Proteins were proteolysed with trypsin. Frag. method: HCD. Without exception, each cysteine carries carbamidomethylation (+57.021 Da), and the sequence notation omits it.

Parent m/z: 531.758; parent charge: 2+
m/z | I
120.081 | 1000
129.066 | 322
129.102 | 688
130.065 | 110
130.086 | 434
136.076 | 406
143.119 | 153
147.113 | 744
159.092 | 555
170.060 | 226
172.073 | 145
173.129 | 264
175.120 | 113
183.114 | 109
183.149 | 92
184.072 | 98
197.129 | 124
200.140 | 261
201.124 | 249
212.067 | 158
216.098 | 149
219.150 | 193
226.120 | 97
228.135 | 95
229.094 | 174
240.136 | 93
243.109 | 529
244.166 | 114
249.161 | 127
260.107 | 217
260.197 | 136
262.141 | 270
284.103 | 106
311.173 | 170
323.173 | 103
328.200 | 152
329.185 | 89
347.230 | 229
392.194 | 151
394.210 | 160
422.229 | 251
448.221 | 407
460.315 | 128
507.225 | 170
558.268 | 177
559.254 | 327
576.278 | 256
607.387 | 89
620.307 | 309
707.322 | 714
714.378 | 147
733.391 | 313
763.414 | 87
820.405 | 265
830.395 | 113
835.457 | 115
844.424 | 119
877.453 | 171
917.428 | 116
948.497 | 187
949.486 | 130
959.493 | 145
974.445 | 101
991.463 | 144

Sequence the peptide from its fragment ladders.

Neutral precursor mass: 1061.501 Da, from m/z 531.758 at charge 2+.

y ladder as read from the C-terminus, with water plus a proton (19.018) as the base:
y1 147.113: +128.095 = K
y2 262.141: +115.028 = D
y3 448.221: +186.080 = W
y4 576.278: +128.057 = Q
y5 707.322: +131.044 = M
y6 820.405: +113.083 = L/I
y8 991.463: +171.058 = possibly G + N
MH+ minus the last y ion: 71.05 = A

Stepping through the b ions from the N-terminus, beginning from a proton (1.007):
b ion 129.066: +128.059 = possibly Q, or A + G
b ion 243.109: +114.043 = N

Given the precursor mass, the b ion at 129.066 and the y ion at 991.463 break bonds that are 57.01 apart: G

AGNLMQWDK, calculated mass 1061.496 Da, is the peptide that was matched. Caveat: nothing in these steps tells L from I.

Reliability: very strong
What each peak is: 147.113: y1, 262.141: y2, 448.221: y3, 576.278: y4, 707.322: y5, 820.405: y6, 991.463: y8, 129.066: b2, 243.109: b3, 129.102: y1-H2O, 130.086: y1-NH3, 558.268: y4-H2O, 559.254: y4-NH3, 917.428: y7-NH3, 974.445: y8-NH3, 159.092: imm W